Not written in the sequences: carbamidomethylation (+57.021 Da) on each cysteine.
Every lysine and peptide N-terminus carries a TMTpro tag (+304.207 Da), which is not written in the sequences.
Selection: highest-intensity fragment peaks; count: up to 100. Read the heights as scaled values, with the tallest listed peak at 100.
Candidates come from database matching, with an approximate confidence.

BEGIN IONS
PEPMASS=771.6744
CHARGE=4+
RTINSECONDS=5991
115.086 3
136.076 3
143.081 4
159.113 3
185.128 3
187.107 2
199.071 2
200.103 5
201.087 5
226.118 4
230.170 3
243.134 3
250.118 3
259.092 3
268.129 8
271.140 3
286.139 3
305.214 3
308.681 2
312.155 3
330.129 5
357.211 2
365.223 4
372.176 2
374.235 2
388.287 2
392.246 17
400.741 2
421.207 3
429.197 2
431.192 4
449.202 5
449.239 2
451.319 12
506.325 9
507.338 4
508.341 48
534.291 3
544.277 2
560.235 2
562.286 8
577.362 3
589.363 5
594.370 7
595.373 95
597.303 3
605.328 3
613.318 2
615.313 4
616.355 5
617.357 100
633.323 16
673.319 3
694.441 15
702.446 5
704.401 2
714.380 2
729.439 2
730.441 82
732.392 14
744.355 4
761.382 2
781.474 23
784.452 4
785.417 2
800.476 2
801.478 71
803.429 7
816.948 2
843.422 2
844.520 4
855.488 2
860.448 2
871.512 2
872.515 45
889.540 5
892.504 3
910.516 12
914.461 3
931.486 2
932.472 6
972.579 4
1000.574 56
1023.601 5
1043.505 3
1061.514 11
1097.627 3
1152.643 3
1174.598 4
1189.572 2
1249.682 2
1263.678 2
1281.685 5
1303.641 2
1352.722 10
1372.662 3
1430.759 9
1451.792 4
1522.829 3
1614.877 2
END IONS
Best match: SPQLAAQPSTYLAVAEELESVSGK [99%]
Modified residues: only the fixed ones
Mass error: +0.0 ppm
Intensity explained: 82%
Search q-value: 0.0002
From protein: Retinol dehydrogenase 13 (Rdh13, A0ABK0LU16)
Position in protein: 281-304
Taxon: Rattus norvegicus
Measured neutral mass: 3082.668 Da
Matched peaks: 617.357: b3, 595.373: y3, 730.441: b4, 801.478: b5, 1000.574: b7, 508.341: y2, 872.515: b6, 781.474: y5, 392.246: b1, 633.323: int. PSTYLA, 694.441: y4, 451.319: y1, 910.516: y6, 1352.722: y10, 1430.759: b11-H2O, 562.286: int. PSTYL, 268.129: int. PST-H2O, 449.202: int. PSTY, 702.446: a4, 1023.601: y7, 1281.685: y9, 330.129: int. AEE, 589.363: a3, 201.087: int. AE, 200.103: int. AQ, 226.118: int. PQ, 784.452: b5-NH3, 143.081: int. AA, 972.579: a7, 1451.792: y11, 844.520: a6, 115.086: int. AA-CO, 259.092: int. EE, 243.134: int. EL, 1152.643: y8, 577.362: y3-H2O, 1522.829: y12, 305.214: tag ion, 286.139: int. PST, 1097.627: b8, 271.140: int. AAQ, 159.113: int. SV-CO, 136.076: imm. Y, 892.504: y6-H2O, 185.128: int. LA, 372.176: int. EEL, 187.107: int. SV, 1614.877: b13-H2O, 429.197: int. VAEE, 1263.678: y9-H2O, 855.488: b6-NH3, 449.239: int. TYLA

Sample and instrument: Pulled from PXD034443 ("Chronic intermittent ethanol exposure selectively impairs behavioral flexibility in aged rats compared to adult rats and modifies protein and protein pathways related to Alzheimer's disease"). The sample is from Rattus norvegicus. Sample details: material: hippocampus; time: young adult (8 weeks old at start); tmt mix: ethanol gavage and water gavage rats; fraction: 24. enzyme=trypsin. Acquired on Q Exactive HF.